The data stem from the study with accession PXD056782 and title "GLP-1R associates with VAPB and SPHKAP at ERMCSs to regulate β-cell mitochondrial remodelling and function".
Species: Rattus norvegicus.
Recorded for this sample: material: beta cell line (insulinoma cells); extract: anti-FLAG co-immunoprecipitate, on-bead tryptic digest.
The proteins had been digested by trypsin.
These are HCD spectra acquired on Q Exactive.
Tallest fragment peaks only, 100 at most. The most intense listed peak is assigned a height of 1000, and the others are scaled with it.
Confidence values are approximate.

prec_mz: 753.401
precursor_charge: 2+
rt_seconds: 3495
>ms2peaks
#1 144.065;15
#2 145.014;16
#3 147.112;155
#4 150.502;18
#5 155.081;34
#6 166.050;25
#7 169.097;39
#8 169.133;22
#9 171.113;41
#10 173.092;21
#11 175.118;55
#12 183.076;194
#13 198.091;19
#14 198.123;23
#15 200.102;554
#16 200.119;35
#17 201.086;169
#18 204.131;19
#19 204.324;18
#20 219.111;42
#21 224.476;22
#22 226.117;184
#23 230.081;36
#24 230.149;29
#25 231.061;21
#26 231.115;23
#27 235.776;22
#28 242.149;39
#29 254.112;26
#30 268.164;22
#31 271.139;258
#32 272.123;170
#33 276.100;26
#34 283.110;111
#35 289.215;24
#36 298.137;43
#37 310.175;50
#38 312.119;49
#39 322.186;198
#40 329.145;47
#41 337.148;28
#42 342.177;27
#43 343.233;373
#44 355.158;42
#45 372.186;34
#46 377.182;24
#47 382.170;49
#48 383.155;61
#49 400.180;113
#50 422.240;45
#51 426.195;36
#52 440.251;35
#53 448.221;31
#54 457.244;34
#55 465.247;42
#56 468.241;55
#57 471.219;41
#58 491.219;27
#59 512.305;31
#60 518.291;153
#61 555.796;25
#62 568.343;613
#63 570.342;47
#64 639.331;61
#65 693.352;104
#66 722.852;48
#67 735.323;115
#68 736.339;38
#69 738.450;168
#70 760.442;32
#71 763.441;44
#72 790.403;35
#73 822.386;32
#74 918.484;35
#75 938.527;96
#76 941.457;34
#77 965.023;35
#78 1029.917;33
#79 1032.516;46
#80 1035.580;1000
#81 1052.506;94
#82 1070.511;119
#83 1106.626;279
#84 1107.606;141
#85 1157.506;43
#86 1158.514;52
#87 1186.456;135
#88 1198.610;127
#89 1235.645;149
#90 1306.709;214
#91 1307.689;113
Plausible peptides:
1) AQAEAPAEGLPQPVK (0.99)
Modified residues: none | Intensity explained: 61% | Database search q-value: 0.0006 | Measured neutral mass: 1504.787 Da | Order not fixed by the main ion series: A1-Q2, A7-E8, G9-L10, P11-Q12, P13-V14
Peak identities: 147.112 [y1], 169.097 [internal-AP], 171.113 [internal-GL], 173.092 [internal-AE-CO], 183.076 [b2-NH3], 198.123 [internal-PQ-CO], 200.102 [b2], 201.086 [internal-AE], 226.117 [internal-PQ], 254.112 [b3-NH3], 268.164 [internal-GLP], 271.139 [b3], 272.123 [internal-AEA], 298.137 [internal-EAP], 329.145 [internal-QAE], 343.233 [y3], 355.158 [internal-PAEG], 372.186 [a4], 382.170 [b4-H2O], 383.155 [b4-NH3], 400.180 [b4], 422.240 [internal-PQPV], 468.241 [internal-PAEGL], 471.219 [b5], 518.291 [y10(2+)], 568.343 [y5], 738.450 [y7], 938.527 [y9], 1035.580 [y10], 1106.626 [y11]